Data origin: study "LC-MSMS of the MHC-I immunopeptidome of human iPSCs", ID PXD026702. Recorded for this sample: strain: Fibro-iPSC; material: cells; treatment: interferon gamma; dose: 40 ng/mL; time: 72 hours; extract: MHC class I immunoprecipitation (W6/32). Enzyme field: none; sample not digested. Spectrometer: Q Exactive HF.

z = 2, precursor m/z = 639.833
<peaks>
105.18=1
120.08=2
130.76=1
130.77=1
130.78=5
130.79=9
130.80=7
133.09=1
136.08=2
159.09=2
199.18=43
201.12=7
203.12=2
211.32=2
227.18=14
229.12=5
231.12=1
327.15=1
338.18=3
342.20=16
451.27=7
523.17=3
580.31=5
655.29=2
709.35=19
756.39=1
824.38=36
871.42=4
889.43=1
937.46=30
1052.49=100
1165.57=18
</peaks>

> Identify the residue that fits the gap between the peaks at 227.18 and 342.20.
A residue mass of 115.03, that of aspartate (D), matches the observed gap of 115.02.

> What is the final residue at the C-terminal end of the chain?
Tyrosine (Y)

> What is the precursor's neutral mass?
The neutral mass is 1277.651 Da, from (m/z − 1.00728) × 2.

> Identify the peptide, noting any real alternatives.
1) LLDLDEELRY (99%)

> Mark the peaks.
136.08: imm. Y
199.18: a2
201.12: int LD-CO
227.18: b2
229.12: int LD
338.18: y2
342.20: b3
451.27: y3
580.31: y4
709.35: y5
824.38: y6
937.46: y7
1052.49: y8
1165.57: y9